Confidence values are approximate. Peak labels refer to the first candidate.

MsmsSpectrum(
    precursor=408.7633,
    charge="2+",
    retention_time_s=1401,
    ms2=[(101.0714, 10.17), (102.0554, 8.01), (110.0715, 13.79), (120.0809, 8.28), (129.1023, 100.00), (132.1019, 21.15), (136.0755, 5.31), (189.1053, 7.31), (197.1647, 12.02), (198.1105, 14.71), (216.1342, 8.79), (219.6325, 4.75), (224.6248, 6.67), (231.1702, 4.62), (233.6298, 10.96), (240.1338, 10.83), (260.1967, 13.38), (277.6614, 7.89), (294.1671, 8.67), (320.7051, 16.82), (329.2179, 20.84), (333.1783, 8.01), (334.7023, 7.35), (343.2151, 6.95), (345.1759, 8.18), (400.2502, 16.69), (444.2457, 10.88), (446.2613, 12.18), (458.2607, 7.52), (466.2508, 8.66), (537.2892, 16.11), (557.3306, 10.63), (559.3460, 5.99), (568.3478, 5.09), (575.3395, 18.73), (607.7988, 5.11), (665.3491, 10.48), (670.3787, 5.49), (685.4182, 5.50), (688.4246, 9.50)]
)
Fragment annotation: 102.0554 (E immonium), 132.1019 (y1), 231.1702 (y2), 329.2179 (b3), 334.7023 (b6-NH3²⁺), 343.2151 (b6²⁺), 345.1759 (int(SKE)), 400.2502 (parent-NH3²⁺), 444.2457 (int(SKEV)), 458.2607 (int(ISKE)), 557.3306 (y5-H2O), 568.3478 (b5-H2O), 575.3395 (y5), 685.4182 (b6), 688.4246 (y6)
First choice: KISKEVL
How sure: 90%
Could also be: KISEVKL, 5%
The fragments do not clearly separate these candidates.
Mods: none | Formula: C37H69N9O11 | Explained intensity: 33% | Bond coverage: 5 of 6 | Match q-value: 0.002 | Protein's organism: Homo sapiens | Observed mass: 815.512 Da | Stretches of unproven order: K4-E5

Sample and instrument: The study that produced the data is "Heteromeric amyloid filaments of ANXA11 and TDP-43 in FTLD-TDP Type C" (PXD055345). The material is from Homo sapiens. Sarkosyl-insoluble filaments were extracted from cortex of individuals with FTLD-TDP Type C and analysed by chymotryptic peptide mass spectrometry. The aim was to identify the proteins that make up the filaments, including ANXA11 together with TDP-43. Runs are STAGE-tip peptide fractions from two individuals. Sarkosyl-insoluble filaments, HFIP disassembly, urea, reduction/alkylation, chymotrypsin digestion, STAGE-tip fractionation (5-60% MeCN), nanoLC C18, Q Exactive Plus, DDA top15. Sample details: material: prefrontal cortex, sarkosyl-insoluble filament extract; clinical group: FTLD-TDP type C; extract: sarkosyl-insoluble, chymotrypsin digest; fraction: 1. Proteolysis: chymotrypsin. Instrument = Q Exactive Plus; fragmentation = HCD.